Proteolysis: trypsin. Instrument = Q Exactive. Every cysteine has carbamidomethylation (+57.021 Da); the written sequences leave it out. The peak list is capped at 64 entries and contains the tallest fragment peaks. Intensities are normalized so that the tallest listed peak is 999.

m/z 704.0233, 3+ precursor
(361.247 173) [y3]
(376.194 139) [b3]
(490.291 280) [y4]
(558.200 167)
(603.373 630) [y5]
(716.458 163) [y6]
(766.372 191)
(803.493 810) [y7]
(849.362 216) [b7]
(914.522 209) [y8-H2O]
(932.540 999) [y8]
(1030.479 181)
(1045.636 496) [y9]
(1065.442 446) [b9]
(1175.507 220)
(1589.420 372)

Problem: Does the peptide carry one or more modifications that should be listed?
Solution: No reportable modification.

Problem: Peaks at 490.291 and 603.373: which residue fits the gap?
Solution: Gap: 113.082 | Match: leucine or isoleucine (L/I) | Residue mass: 113.084

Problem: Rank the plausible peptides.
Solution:
1. EVFESQETDIESLLETLK, confident

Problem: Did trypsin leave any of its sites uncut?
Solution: Zero missed sites.

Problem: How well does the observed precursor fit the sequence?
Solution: Against the calculated m/z of 704.0194, the error is +5.5 ppm.